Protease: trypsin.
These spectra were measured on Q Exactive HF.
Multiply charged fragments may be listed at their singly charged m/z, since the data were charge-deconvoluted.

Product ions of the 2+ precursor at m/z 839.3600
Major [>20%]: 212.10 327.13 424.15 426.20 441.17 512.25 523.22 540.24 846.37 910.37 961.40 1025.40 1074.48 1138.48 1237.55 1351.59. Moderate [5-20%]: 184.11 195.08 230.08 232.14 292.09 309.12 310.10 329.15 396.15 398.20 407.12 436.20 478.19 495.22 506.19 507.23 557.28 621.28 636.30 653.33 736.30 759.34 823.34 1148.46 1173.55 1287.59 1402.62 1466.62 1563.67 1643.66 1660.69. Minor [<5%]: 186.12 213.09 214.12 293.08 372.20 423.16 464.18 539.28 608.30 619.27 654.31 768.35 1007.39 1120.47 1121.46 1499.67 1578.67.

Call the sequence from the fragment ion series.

At charge 2+, a precursor m/z of 839.3600 gives a neutral mass of 1676.705 Da.

Starting from water plus a proton (19.018), the y series reads from the C-terminus:
y2 232.14: +213.12 = possibly G + R, or N + V
y4 436.20: +204.06 = possibly C + T, or G + M(+15.99)
y5 507.23: +71.03 = A
y6 621.28: +114.05 = N
y7 736.30: +115.02 = D
y8 823.34: +87.04 = S
y9 910.37: +87.03 = S
y10 1025.40: +115.03 = D
y11 1138.48: +113.08 = L/I
y12 1237.55: +99.07 = V
y13 1351.59: +114.04 = N
y14 1466.62: +115.03 = D
y15 1563.67: +97.05 = P
The last y ion falls 114.04 short of MH+, which corresponds to N

b ladder (N-terminus first), start = proton (1.007):
b2 212.10: +211.09 = possibly N + P
b3 327.13: +115.03 = D
b4 441.17: +114.04 = N
b5 540.24: +99.07 = V
b6 653.33: +113.09 = L/I
b7 768.35: +115.02 = D

These steps get as far as NPDNVLDSSDNA[204.06 Da][213.12 Da], leaving the gaps open. L is written for L/I.

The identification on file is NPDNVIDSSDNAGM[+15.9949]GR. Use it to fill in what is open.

204.06: GM[+15.9949], 204.057 by calculation
213.12: GR, 213.123 by calculation
Its calculated mass is 1676.706 Da, and the precursor gives 1676.705.

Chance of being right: 99%
Fragment ions:
1138.48  y11
1025.40  y10
1074.48  y11-CH4SO
961.40  y10-CH4SO
540.24  b5
910.37  y9
441.17  b4
523.22  b5-NH3
327.13  b3
846.37  y9-CH4SO
424.15  b4-NH3
1351.59  y13
426.20  internal PDNV
212.10  b2
1237.55  y12
512.25  a5
1287.59  y13-CH4SO
621.28  y6
823.34  y8
309.12  b3-H2O
1173.55  y12-CH4SO
310.10  b3-NH3
1563.67  y15
195.08  b2-NH3
436.20  y4
557.28  y6-CH4SO
759.34  y8-CH4SO
736.30  y7
230.08  internal DN
1402.62  y14-CH4SO
507.23  y5
1466.62  y14
636.30  b6-NH3
232.14  y2
184.11  a2
329.15  internal DNV
653.33  b6
1499.67  y15-CH4SO
1121.46  y11-NH3
539.28  internal PDNVI
214.12  internal NV
1007.39  y10-H2O
372.20  y4-CH4SO
1120.47  y11-H2O
213.09  internal PD
423.16  b4-H2O
186.12  internal NV-CO
619.27  y12++
768.35  b7